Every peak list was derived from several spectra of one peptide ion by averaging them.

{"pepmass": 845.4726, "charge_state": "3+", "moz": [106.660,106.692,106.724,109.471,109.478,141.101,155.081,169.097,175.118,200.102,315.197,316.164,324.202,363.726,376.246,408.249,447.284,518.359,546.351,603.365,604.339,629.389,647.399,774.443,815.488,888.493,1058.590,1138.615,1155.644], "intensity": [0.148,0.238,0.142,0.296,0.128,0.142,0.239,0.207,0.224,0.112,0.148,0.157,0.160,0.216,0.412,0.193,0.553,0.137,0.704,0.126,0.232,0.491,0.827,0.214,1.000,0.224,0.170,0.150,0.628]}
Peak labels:
* 175.118 = y1 +R
* 604.339 = y6
* 774.443 = y8 +GL
* 888.493 = y9 +N
* 1058.590 = y11 +GL
* 1155.644 = y12 +P
* 376.246 = b1 +[+304.2054]-A
* 447.284 = b2 +A
* 546.351 = b3 +V
* 647.399 = b4 +T
* 815.488 = b6 +PA
* 1138.615 = y12-NH3
* 629.389 = b4-H2O
* 518.359 = a3
* 141.101 = PA-CO internal
* 155.081 = PG internal
* 169.097 = PA internal
* 200.102 = AQ internal
* 316.164 = PAF internal
Possible identities:
1. [+304.2054]-AAVTPAFAAQFPGLNGLGLSTAR: 99%
Molecular formula: C108[13C]7H184N31[15N]O32 | Matched intensity: 79% | From protein: Germin-like protein subfamily 3 member 1 (GLP1, P94040) | Order not shown by the fragments: P5-A6, F7-F11, G13-L14, G16-L17, G18-A22

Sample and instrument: Source organism: Arabidopsis thaliana. Fragmentation was done with HCD.